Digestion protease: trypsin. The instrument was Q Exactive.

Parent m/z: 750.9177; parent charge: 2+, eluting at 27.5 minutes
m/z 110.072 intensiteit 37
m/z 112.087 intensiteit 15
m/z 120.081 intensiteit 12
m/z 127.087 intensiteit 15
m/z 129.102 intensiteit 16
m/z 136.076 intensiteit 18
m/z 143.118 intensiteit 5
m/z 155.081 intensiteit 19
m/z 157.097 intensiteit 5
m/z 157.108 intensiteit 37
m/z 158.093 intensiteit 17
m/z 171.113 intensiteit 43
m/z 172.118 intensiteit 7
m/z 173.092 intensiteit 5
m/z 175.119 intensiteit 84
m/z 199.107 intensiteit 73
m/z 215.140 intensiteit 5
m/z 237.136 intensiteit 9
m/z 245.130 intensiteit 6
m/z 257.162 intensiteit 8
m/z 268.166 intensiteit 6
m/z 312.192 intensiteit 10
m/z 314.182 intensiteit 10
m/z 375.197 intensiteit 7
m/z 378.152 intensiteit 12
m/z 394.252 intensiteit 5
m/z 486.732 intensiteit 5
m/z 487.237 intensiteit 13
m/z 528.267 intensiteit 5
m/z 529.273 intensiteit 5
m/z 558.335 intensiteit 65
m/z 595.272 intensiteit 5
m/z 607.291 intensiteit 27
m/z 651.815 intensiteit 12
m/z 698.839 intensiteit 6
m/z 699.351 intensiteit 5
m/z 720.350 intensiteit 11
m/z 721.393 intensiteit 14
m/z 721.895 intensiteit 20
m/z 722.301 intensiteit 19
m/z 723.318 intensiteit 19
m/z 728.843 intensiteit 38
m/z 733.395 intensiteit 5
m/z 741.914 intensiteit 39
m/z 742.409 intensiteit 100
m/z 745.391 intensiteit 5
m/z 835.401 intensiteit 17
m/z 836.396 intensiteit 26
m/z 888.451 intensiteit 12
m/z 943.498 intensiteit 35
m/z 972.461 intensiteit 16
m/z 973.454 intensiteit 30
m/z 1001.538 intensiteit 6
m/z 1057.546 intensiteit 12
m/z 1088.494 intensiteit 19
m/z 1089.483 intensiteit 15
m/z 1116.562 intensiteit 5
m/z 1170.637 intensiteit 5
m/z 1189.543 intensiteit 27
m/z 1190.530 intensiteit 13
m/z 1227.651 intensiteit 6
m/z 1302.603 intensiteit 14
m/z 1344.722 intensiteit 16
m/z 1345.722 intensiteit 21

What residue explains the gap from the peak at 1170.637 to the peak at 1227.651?
Measured gap 57.014 versus residue mass 57.021: a match to glycine (G).

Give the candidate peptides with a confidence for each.
RPFVIGTGDNIGVR
Confidence in the match: 99%

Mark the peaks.
- R-NH3 immonium, 112.09
- F immonium, 120.08
- y1-H2O, 157.11
- y1-NH3, 158.09
- y1, 175.12
- b2-NH3, 237.14
- y2-NH3, 257.16
- y3-NH3, 314.18
- b10++, 529.27
- y5, 558.34
- precursor-H2O++, 741.91
- precursor-NH3++, 742.41
- y9, 888.45
- b9, 943.50
- y10, 1001.54
- b10, 1057.55
- b11, 1170.64
- b12, 1227.65
- y13, 1344.72
- y13 isotope, 1345.72